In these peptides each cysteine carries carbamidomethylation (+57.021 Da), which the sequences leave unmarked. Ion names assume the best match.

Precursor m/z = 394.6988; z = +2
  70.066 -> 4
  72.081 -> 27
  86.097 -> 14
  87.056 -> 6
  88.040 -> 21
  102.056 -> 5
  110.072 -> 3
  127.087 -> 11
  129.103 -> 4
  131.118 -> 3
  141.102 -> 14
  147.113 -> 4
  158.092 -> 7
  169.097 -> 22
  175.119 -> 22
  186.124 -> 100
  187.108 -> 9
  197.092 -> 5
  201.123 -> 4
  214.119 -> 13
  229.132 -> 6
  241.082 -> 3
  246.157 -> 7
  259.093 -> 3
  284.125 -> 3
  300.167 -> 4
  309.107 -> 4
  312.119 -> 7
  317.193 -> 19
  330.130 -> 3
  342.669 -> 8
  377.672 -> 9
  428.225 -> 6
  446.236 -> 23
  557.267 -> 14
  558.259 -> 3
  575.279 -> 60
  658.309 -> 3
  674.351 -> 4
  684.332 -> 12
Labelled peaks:
- 175.119: y1 +R
- 246.157: y2 +A
- 317.193: y3 +A
- 446.236: y4 +E
- 575.279: y5 +E
- 674.351: y6 +V
- 214.119: b2 +NV
- 158.092: y1-NH3
- 229.132: y2-NH3
- 300.167: y3-NH3
- 428.225: y4-H2O
- 557.267: y5-H2O
- 197.092: b2-NH3
- 87.056: a1
- 186.124: a2
- 241.082: internal EE-H2O
- 259.093: internal EE
- 312.119: internal EEA-H2O
- 330.130: internal EEA
- 72.081: V immonium
- 102.056: E immonium
Best candidate: NVEEAAR [99%]
Modifications: none | Theoretical neutral mass: 787.3824 Da | Mass error: +0.8 ppm | Intensity explained: 69% | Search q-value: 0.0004 | Observed mass: 787.383 Da

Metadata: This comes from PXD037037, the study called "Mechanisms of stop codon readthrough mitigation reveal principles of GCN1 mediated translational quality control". The study covers Caenorhabditis elegans and Homo sapiens. The peptides come from proteins digested with trypsin. The measurements used Q Exactive HF as the mass spectrometer and HCD for fragmentation.